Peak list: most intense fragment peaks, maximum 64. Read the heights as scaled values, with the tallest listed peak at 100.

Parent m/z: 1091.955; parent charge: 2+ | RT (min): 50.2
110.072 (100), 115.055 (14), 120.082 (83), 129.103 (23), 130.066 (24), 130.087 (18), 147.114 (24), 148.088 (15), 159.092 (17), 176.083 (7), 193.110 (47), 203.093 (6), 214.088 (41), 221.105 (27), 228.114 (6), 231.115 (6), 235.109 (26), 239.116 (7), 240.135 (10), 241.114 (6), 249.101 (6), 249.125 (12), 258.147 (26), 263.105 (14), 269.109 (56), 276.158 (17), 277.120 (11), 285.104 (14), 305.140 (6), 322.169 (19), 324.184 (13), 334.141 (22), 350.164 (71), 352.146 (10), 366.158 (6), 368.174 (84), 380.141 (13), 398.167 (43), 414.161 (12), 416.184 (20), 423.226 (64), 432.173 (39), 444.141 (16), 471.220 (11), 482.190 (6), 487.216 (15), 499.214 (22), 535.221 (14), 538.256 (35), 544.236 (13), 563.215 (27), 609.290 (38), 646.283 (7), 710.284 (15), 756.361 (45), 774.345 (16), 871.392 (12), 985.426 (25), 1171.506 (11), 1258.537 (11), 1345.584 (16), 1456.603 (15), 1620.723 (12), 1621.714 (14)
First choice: FM[Oxidation]HMFQSSWNDFADFEK
Confidence: 80%
Not ruled out: FMHM[Oxidation]FQSSWNDFADFEK [15%]
Organism: Homo sapiens; Neutral mass: 2181.895 Da
Peak annotations (first sequence): [(110.072, "immonium H"), (120.082, "immonium F"), (129.103, "y1-H2O+"), (130.087, "y1-NH3+"), (147.114, "y1+"), (159.092, "immonium W"), (231.115, "b2-CH4SO+"), (235.109, "internal DF-CO"), (241.114, "internal HM-CO"), (249.125, "internal FE-CO"), (258.147, "y2-H2O+"), (263.105, "internal DF"), (269.109, "internal HM"), (276.158, "y2+"), (277.120, "internal FE"), (285.104, "internal M[Oxidation]H"), (334.141, "internal DFA"), (368.174, "b3-CH4SO+"), (414.161, "b3-H2O+"), (423.226, "y3+"), (432.173, "b3+"), (499.214, "b4-CH4SO+"), (535.221, "a4+"), (538.256, "y4+"), (544.236, "internal HMFQ"), (563.215, "b4+"), (609.290, "y5+"), (646.283, "b5-CH4SO+"), (710.284, "b5+"), (756.361, "y6+"), (774.345, "b6-CH4SO+"), (871.392, "y7+"), (985.426, "y8+"), (1171.506, "y9+"), (1258.537, "y10+"), (1345.584, "y11+"), (1456.603, "y12-NH3+"), (1620.723, "y13+"), (1621.714, "y13+ iso1")]

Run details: This one is from Homo sapiens. Enzymatic digestion was performed using trypsin. Method used for fragmentation: HCD.